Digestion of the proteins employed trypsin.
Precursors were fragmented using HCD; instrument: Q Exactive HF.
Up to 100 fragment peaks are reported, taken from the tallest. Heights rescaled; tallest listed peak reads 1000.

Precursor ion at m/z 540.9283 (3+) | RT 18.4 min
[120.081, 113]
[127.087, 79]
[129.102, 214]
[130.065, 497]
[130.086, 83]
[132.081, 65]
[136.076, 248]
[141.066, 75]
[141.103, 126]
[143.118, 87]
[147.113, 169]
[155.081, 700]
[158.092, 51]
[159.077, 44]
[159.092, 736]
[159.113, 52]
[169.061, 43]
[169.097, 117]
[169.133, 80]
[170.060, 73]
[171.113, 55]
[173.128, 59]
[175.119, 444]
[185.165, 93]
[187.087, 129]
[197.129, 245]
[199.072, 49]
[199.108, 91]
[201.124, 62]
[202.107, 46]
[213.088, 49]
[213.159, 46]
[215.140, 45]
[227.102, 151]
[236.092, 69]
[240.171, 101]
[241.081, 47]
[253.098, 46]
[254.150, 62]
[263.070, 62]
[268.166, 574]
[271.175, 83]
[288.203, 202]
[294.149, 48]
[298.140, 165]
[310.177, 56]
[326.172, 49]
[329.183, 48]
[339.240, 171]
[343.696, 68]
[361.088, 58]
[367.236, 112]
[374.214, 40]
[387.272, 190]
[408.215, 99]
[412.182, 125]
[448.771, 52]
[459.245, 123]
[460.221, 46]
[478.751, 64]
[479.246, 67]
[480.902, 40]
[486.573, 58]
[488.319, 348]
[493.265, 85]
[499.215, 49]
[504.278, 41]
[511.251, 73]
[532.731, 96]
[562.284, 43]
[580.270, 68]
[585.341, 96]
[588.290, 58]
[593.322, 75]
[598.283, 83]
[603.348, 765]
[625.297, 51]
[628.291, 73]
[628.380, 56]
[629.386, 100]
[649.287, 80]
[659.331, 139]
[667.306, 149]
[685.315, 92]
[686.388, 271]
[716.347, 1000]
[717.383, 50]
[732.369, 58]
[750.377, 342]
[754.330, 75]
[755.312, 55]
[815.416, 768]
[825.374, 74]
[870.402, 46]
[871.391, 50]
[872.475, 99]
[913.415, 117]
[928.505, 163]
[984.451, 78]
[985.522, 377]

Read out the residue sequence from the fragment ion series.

Precursor record: m/z 540.9283 | charge 3+ | neutral mass 1619.763 Da.

y series, read from the C-terminus, starting from water plus a proton (19.018):
y1 175.119: +156.101 = R
y2 288.203: +113.084 = L/I
y3 387.272: +99.069 = V
y4 488.319: +101.047 = T
y5 603.348: +115.029 = D
y6 750.377: +147.029 = M(+15.99)
MH+ minus the last y ion: 870.39 = a gap of unknown composition

The b series goes from the N-terminus, and its starting value is a proton (1.007):
b2 197.129: +196.122 = a gap that may be P + V (this step gives no order)
b3 326.172: +129.043 = E
b5 511.251: +185.079 = a gap that may be A + N, or G + Q (this step gives no order)
b6 598.283: +87.032 = S
b7 685.315: +87.032 = S
b8 871.391: +186.076 = W

These singly charged ions give only part of the sequence: [196.122 Da]E[185.079 Da]SSWM(+15.99)DTVLR. I and L are not distinguished.

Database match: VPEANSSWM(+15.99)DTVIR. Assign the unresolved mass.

196.122: VP, 196.121 by calculation
185.079: AN, 185.080 by calculation
Calculated mass 1619.761 Da; observed 1619.763 Da.

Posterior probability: 99%
Peak labels: y1-NH3 (158.092), imm. W (159.092), a2 (169.133), y1 (175.119), b2 (197.129), y2-NH3 (271.175), y2 (288.203), internal PEA (298.140), b3 (326.172), y3 (387.272), internal PEAN (412.182), y7-NH3++ (460.221), y4 (488.319), internal PEANS (499.215), b5 (511.251), b6-H2O (580.270), y5-H2O (585.341), b6 (598.283), y5 (603.348), b7-H2O (667.306), b7 (685.315), y6-CH4SO (686.388), y6-H2O (732.369), y6 (750.377), b8 (871.391)